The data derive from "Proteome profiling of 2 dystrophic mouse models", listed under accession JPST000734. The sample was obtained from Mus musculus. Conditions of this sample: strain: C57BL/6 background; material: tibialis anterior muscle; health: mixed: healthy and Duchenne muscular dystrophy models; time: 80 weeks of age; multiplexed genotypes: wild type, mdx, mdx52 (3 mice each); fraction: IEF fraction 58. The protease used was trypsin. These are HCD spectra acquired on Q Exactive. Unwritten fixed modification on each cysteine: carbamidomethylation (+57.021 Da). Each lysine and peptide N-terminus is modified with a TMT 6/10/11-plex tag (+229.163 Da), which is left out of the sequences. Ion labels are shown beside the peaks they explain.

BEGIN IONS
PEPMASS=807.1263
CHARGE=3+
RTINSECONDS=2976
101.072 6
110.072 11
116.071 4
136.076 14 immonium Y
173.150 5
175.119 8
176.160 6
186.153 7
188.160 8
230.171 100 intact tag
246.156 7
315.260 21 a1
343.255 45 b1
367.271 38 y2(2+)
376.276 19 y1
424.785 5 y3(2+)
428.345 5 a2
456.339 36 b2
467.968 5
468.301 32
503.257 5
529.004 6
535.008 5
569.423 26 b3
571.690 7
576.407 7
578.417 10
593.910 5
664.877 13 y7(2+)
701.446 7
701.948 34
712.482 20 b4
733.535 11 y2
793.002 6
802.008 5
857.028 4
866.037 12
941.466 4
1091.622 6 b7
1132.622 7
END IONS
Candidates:
- LLLE(+14.02)YTDTSYEDKK | strong
PTMs: methylation on E4 | Chemical formula: C102[13C]12H182N19[15N]3O34 | Theoretical neutral mass: 2418.3502 Da | Bond coverage: 8 of 13 | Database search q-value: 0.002 | Order not fixed by the main ion series: Y5-D7, T8-E11